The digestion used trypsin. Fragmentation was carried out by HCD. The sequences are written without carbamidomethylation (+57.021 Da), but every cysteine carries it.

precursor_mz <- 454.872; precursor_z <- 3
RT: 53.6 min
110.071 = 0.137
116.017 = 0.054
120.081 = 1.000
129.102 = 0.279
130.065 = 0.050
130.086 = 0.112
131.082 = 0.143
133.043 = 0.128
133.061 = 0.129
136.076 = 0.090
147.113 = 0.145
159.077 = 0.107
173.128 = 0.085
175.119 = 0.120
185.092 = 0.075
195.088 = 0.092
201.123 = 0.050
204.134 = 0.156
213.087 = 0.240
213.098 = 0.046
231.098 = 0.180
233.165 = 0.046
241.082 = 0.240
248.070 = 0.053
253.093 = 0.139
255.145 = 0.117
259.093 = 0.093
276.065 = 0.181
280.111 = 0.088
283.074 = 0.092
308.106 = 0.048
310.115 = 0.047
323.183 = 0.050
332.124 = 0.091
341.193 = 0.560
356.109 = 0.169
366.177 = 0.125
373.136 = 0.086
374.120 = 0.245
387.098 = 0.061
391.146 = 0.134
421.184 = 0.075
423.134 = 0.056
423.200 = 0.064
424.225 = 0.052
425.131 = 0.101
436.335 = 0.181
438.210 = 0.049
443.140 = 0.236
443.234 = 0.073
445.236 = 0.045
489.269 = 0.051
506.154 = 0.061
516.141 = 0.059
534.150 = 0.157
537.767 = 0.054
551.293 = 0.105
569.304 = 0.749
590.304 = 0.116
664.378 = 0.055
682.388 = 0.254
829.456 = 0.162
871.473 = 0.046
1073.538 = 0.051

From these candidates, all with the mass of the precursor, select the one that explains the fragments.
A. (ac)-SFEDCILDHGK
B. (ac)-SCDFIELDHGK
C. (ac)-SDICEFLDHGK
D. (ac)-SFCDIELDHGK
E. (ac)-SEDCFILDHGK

Which one? E, (ac)-SEDCFILDHGK. Matched b and y ions stand at 5 for A, 5 for B, 4 for C, 4 for D and 9 for E.

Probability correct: 0.99
Labelled peaks: 110.07 -> imm H, 120.08 -> imm F, 129.10 -> y(1)-H2O, 130.09 -> y(1)-NH3, 133.04 -> imm C(cam), 147.11 -> y(1), 195.09 -> internal HG, 204.13 -> y(2), 231.10 -> a(2), 241.08 -> b(2)-H2O, 248.07 -> internal DC-CO, 253.09 -> internal DH, 259.09 -> b(2), 276.07 -> internal DC, 280.11 -> internal CF-CO, 308.11 -> internal CF, 310.12 -> internal DHG, 323.18 -> y(3)-H2O, 341.19 -> y(3), 356.11 -> b(3)-H2O, 366.18 -> internal LDH, 374.12 -> b(3), 423.13 -> internal DCF, 423.20 -> internal LDHG, 438.21 -> y(4)-H2O, 489.27 -> internal FILD, 506.15 -> a(4), 516.14 -> b(4)-H2O, 534.15 -> b(4), 551.29 -> y(5)-H2O, 569.30 -> y(5), 664.38 -> y(6)-H2O, 682.39 -> y(6), 829.46 -> y(7)